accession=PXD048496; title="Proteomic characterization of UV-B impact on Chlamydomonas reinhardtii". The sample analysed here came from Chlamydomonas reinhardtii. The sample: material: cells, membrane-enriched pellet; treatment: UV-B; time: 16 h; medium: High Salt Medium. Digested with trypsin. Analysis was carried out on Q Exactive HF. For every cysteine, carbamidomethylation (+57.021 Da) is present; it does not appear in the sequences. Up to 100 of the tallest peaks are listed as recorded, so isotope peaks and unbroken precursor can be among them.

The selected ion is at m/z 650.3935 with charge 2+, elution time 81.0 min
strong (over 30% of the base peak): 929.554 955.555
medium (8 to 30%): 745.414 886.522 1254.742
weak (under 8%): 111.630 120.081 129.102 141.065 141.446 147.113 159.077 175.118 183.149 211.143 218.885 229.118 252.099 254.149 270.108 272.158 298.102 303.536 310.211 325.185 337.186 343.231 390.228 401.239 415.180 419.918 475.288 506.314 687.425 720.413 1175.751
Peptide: ASLVPLNVFIAR
Estimated probability: 90%
Not ruled out: -
PTMs: none; Explained intensity: 53%; Backbone bonds with an ion: 5 of 11; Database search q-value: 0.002; Organism: Chlamydomonas reinhardtii; Precursor neutral mass: 1298.772 Da; Order taken from the database: A1-S2, P5-V8, F9-A11
What each peak is: imm F at 120.081, b2-H2O+ at 141.065, b2+ at 159.077, y1+ at 175.118, int PL-CO at 183.149, int PL at 211.143, b3-H2O+ at 254.149, b3+ at 272.158, int LVP at 310.211, int PLN at 325.185, y4+ at 506.314, y8+ at 929.554